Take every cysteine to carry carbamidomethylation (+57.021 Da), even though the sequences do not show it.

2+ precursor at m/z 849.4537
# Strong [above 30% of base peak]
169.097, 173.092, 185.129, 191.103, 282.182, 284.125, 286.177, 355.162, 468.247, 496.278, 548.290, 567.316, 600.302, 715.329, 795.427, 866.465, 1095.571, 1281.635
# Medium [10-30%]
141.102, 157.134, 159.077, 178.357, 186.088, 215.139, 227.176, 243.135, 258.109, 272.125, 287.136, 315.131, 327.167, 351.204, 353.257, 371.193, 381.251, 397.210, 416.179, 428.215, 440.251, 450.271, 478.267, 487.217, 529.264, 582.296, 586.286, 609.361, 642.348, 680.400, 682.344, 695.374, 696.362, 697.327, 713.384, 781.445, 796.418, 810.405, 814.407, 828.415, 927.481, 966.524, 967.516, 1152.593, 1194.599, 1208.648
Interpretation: DAPALVDLATGQEILAT (prob. 98%)
Mods: none | Monoisotopic mass: 1696.8883 Da | Mass error: +2.7 ppm | Bond coverage: 11 of 16 | Neutral mass: 1696.893 Da | Residues the ladder does not order: D1-P3, G11-Q12, A16-T17
Peak labels: 191.103 y2+ +AT, 284.125 b3+ +DAP, 355.162 b4+ +A, 468.247 b5+ +L, 567.316 b6+ +V, 682.344 b7+ +D, 795.427 b8+ +L, 866.465 b9+ +A, 967.516 b10+ +T, 1152.593 b12+ +GQ, 1281.635 b13+ +E, 173.092 y2-H2O+, 286.177 y3-H2O+, 713.384 y7-H2O+, 159.077 a2+, 327.167 a4+, 440.251 a5+, 282.182 internal-PAL, 287.136 internal-TGQ, 315.131 internal-GQE, 371.193 internal-QEI, 381.251 internal-PALV, 416.179 internal-TGQE, 428.215 internal-GQEI, 496.278 internal-PALVD, 609.361 internal-PALVDL

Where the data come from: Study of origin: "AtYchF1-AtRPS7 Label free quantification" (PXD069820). The biological material was derived from Arabidopsis thaliana. The sample: material: whole seedlings; time: 11 days old. Peptides were generated by digestion with trypsin. The instrument in this experiment was Orbitrap Fusion Lumos; ions were fragmented by HCD.